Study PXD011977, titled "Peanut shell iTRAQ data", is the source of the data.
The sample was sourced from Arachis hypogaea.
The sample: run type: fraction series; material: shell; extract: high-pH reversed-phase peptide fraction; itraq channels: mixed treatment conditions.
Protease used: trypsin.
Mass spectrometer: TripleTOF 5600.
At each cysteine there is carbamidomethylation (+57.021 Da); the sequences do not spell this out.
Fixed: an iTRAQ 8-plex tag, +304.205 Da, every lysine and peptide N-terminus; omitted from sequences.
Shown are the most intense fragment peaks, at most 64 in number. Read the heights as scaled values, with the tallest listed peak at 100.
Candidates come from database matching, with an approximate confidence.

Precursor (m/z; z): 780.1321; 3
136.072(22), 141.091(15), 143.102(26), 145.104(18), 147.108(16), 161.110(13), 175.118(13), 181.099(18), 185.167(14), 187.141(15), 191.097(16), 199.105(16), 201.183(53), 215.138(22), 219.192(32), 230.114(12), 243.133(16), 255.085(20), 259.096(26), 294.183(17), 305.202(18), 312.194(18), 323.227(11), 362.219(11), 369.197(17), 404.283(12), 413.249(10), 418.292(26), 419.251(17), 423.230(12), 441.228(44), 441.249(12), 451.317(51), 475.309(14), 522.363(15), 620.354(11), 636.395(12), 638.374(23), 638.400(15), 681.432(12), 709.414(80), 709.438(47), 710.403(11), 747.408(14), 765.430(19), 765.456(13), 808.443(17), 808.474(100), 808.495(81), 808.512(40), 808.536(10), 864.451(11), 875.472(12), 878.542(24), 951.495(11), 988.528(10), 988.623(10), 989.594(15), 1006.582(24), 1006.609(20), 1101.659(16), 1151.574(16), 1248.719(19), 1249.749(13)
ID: LGYAVPTIELVLENAK, high, 99%
Modified residues: only the fixed ones; Chemical formula: C94[13C]14H180N24[15N]2O30; Calculated mass: 2337.3769 Da; Source protein: Peptidase A1 domain-containing protein (Ahy_A06g026521, A0A445CKP1); Measured neutral mass: 2337.374 Da; Order not fixed by the main ion series: P6-T7, I8-E9, L10-V11
Explained peaks:
y1	451.317
y2	522.363
y3	636.395
y4	765.430
y5	878.542
b1	418.292
b2	475.309
b3	638.374
b4	709.414
b5	808.495
b7	1006.582
b9	1248.719
b8-H2O	1101.659